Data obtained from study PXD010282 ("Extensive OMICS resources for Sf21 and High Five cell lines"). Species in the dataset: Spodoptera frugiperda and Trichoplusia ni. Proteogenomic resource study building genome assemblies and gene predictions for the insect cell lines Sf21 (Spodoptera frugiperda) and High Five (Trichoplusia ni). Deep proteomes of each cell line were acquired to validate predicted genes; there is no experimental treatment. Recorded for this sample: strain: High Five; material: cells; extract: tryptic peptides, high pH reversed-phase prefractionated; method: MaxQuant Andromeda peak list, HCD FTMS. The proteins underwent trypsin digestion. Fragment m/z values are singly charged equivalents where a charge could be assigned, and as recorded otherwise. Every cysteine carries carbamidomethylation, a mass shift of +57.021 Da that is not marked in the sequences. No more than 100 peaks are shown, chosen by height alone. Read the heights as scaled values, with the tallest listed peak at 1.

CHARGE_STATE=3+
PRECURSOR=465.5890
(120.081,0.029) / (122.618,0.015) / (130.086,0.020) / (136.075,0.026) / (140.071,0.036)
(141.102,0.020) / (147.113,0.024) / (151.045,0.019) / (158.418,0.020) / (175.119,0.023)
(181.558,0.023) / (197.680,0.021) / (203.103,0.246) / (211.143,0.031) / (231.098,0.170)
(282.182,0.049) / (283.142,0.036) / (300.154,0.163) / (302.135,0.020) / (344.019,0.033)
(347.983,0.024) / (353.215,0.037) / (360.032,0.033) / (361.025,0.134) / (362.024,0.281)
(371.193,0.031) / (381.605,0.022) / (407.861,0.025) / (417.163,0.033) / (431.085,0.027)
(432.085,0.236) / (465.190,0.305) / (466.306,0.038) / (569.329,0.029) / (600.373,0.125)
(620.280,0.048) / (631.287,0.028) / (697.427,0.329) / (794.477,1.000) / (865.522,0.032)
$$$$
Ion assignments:
y1 +K	147.113
y5	600.373
y6 +P	697.427
y7 +P	794.477
y8 +A	865.522
b2 +TE	231.098
b3 +A	302.135
b4 +D	417.163
y1-NH3	130.086
a2	203.103
LAP internal	282.182
ADL internal	300.154
ADLA internal	371.193
Top candidate: TEADLAPPPKVEK (confidence 0.99)
Formula: C62H103N15O21
Calculated mass: 1393.7453 Da
Precursor mass error: -0.1 ppm
Intensity explained: 58%
Cleavages seen: 8 of 12
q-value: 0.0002
Protein match: Probable glutamine--tRNA ligase (LOC113508384, A0A7E5X451)
Position in protein: 181-193
Organism: Trichoplusia ni
Observed mass: 1393.745 Da